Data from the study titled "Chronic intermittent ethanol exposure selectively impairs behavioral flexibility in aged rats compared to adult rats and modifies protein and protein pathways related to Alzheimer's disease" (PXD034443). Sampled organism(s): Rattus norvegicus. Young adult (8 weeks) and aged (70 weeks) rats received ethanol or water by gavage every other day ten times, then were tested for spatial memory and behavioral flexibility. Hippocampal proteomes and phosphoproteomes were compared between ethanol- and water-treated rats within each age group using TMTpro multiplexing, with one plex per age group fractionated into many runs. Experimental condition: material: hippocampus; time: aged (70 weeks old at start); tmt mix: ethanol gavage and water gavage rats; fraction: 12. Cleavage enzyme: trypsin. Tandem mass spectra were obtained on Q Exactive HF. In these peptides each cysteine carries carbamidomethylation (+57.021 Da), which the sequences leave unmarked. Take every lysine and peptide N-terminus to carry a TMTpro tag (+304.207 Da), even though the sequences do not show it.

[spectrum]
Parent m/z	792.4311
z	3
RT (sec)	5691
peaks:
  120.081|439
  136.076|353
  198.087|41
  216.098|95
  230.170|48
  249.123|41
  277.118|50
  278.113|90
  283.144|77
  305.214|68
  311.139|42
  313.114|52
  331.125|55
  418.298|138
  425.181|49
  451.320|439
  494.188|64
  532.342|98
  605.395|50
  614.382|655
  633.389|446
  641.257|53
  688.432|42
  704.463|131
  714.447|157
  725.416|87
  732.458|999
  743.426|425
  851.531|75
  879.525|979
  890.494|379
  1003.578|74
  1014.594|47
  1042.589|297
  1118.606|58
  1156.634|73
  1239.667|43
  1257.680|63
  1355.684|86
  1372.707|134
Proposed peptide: INTVFYNTDLFEYK [99%]
Chemical formula: C100[13C]14H169N19[15N]4O31
Calculated mass: 2374.2706 Da
Mass error: +0.4 ppm
Share of listed intensity explained: 98%
Bond coverage: 13 of 13
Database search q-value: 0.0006
Organism: Rattus norvegicus
Precursor neutral mass: 2374.271 Da
Specificity: one end was not made by the enzyme
Residues whose order the peaks leave open: none
Peak labels: 120.081 imm(F), 136.076 imm(Y), 198.087 internal NT-H2O, 216.098 internal NT, 249.123 internal FE-CO, 277.118 internal FE, 278.113 internal YN, 283.144 internal FY-CO, 305.214 whole tag, 311.139 internal FY, 313.114 internal NTD-H2O, 331.125 internal NTD, 418.298 b1, 425.181 internal FYN, 451.320 y1, 494.188 internal YNTD, 532.342 b2, 605.395 a3, 614.382 y2, 633.389 b3, 704.463 a4, 714.447 b4-H2O, 725.416 y3-H2O, 732.458 b4, 743.426 y3, 851.531 a5, 879.525 b5, 890.494 y4, 1003.578 y5, 1014.594 a6, 1042.589 b6, 1118.606 y6, 1156.634 b7, 1239.667 b8-H2O, 1257.680 b8, 1355.684 b9-NH3, 1372.707 b9